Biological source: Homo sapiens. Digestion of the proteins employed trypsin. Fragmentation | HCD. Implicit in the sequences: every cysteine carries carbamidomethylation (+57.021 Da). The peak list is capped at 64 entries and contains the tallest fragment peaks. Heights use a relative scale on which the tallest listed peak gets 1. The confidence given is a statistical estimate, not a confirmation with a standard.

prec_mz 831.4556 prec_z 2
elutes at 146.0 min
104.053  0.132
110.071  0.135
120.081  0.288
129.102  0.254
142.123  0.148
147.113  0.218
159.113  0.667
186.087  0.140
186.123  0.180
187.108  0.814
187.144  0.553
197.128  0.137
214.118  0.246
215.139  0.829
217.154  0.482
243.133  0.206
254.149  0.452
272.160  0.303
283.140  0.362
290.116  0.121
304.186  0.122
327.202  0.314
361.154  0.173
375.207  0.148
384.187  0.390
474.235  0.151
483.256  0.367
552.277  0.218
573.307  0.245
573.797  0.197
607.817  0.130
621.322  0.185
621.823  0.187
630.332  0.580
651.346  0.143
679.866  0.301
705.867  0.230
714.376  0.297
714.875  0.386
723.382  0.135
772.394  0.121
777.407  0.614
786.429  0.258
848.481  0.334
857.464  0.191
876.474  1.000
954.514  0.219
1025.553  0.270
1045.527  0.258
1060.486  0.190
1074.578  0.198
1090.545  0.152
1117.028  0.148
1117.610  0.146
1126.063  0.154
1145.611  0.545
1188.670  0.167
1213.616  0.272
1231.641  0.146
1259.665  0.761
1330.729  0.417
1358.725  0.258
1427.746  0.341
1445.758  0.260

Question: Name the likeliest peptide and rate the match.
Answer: LTGMAFRVPTANVSVV, near certain

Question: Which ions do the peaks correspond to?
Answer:
| m/z | ion |
|---|---|
| 217.154 | y2 |
| 304.186 | y3 |
| 786.429 | y8 |
| 1188.670 | y11 |
| 215.139 | b2 |
| 272.160 | b3 |
| 474.235 | b5 |
| 777.407 | b7 |
| 876.474 | b8 |
| 1074.578 | b10 |
| 1145.611 | b11 |
| 573.307 | b11^2+ |
| 1259.665 | b12 |
| 630.332 | b12^2+ |
| 1358.725 | b13 |
| 679.866 | b13^2+ |
| 1445.758 | b14 |
| 723.382 | b14^2+ |
| 197.128 | b2-H2O |
| 254.149 | b3-H2O |
| 621.322 | b12-H2O^2+ |
| 621.823 | b12-NH3^2+ |
| 1427.746 | b14-H2O |
| 714.376 | b14-H2O^2+ |
| 714.875 | b14-NH3^2+ |
| 187.144 | a2 |
| 848.481 | a8 |
| 1117.610 | a11 |
| 1330.729 | a13 |
| 159.113 | int(VS-CO) |
| 186.087 | int(AN) |
| 186.123 | int(NV-CO) |
| 187.108 | int(VS) |
| 214.118 | int(NV) |
| 290.116 | int(TGM) |
| 361.154 | int(TGMA) |
| 384.187 | int(PTAN) |
| 483.256 | int(PTANV) |
| 104.053 | imm(M) |
| 120.081 | imm(F) |

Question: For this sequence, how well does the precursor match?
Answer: Theory gives m/z 831.4558; the error is then -0.2 ppm.

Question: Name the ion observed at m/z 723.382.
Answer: Peak m/z 723.382 -> b14^2+: the first 14 residues (LTGMAFRVPTANVS), charge 2+.